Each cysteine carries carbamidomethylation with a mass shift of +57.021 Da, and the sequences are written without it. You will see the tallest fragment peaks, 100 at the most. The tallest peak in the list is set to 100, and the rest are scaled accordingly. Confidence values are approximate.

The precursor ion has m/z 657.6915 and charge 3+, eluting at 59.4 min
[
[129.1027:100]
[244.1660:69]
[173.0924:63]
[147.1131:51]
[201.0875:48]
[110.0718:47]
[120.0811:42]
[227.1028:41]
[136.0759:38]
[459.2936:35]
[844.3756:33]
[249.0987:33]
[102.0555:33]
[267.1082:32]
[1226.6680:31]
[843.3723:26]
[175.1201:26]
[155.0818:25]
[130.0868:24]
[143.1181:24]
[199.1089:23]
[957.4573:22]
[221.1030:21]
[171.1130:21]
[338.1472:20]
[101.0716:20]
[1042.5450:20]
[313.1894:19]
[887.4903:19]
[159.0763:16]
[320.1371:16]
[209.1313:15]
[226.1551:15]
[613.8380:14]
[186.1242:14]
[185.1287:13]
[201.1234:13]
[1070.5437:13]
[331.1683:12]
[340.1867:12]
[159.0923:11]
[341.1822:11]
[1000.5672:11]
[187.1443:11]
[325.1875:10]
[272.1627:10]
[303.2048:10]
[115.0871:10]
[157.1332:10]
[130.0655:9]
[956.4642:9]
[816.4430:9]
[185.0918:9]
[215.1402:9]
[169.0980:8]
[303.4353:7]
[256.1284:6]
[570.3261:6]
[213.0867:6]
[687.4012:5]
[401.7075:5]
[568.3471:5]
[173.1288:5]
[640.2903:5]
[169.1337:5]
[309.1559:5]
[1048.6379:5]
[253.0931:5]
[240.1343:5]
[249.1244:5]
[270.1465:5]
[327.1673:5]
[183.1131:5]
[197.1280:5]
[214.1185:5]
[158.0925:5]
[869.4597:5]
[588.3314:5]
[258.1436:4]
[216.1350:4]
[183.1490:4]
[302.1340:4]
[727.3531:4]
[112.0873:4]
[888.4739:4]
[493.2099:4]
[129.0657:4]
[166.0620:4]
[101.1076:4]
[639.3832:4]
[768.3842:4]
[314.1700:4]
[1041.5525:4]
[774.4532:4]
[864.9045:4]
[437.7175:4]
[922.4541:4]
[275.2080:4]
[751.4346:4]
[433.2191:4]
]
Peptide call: AETGLSSVPEIAEVEPSKK (0.99)
Elemental formula: C85H143N21O32; Cleavages seen: 11 of 18; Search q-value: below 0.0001; Protein's organism: Felis catus; Precursor neutral mass: 1970.053 Da
Identified fragments: imm. K 101.1076, imm. E 102.0555, y1-H2O+ 129.1027, y1-NH3+ 130.0868, y1+ 147.1131, a2+ 173.0924, b2+ 201.0875, internal-GLS-H2O 240.1343, internal-GLS 258.1436, internal-TGL 272.1627, y2+ 275.2080, b3+ 302.1340, internal-PSK 313.1894, internal-EIA 314.1700, internal-PEI 340.1867, y4+ 459.2936, y5-H2O+ 570.3261, y5+ 588.3314, y11++ 613.8380, y6+ 687.4012, b8-H2O+ 727.3531, y7+ 816.4430, y8-H2O+ 869.4597, y8+ 887.4903, y9+ 1000.5672, y11+ 1226.6680
Probably mixed in: EHALLAYTLGVK (2+, m/z 657.87): b2+ 267.1082, y3+ 303.2048, b3+ 338.1472, y7+ 751.4346, y10+ 1048.6379

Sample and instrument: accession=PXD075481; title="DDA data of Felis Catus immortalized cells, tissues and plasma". organism=Felis catus. The sample: material: brain tissue; health: healthy. Protease for the digest: trypsin. Recorded with HCD fragmentation (instrument: Q Exactive HF).